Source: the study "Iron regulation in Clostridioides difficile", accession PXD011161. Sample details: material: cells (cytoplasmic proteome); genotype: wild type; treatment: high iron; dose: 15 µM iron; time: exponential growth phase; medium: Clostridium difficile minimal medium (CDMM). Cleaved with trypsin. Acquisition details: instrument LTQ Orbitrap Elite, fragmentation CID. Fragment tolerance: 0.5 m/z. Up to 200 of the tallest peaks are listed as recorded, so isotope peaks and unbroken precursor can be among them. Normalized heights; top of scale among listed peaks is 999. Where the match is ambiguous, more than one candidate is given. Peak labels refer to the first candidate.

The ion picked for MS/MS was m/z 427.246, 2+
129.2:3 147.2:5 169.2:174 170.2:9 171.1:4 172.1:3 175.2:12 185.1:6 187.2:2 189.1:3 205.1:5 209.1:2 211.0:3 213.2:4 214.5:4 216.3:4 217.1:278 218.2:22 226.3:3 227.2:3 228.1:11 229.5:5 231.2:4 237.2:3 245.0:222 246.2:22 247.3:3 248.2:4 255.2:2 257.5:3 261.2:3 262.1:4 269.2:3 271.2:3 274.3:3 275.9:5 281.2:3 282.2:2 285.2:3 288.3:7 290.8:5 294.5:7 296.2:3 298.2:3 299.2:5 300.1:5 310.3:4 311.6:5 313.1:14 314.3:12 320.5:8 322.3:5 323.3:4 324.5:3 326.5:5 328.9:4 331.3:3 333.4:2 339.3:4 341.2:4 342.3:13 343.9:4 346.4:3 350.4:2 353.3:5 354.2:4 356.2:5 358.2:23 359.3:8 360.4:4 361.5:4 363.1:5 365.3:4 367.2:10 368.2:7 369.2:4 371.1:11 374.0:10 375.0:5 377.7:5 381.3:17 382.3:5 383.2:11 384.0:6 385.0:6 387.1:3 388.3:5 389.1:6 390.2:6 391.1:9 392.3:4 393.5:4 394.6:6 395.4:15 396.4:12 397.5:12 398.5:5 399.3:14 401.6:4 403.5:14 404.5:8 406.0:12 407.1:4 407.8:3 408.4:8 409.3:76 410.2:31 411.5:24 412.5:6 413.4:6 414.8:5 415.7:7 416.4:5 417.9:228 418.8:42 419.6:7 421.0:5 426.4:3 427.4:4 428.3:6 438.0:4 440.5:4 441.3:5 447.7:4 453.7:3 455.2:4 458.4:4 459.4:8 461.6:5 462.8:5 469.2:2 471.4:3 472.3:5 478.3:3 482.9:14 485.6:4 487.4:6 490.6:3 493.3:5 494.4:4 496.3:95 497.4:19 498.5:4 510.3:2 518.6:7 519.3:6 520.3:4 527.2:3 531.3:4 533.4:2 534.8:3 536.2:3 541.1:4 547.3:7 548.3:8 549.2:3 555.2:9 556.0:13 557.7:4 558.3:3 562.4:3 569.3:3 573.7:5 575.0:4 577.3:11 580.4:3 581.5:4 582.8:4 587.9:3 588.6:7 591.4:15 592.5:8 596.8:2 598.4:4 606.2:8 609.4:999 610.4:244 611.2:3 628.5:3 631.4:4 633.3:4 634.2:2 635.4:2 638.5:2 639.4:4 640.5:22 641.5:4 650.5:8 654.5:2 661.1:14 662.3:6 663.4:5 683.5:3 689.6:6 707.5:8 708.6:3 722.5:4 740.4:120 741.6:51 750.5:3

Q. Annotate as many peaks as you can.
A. a2 = 217.1, b2 = 245.0, b3 = 358.2, b3 M+1 = 359.3, parent-H2O++ = 417.9, y4 = 496.3, y4 M+1 = 497.4, y5 = 609.4, y5 M+1 = 610.4, y6 = 740.4, y6 M+1 = 741.6

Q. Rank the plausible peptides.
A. IMLTFTK [very likely, 95%]

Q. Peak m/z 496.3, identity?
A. m/z 496.3 = y4; the last 4 residues (TFTK), charge 1+.

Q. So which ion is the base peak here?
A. Assignment for m/z 609.4: y5, i.e. the last 5 residues (LTFTK), charge 1+.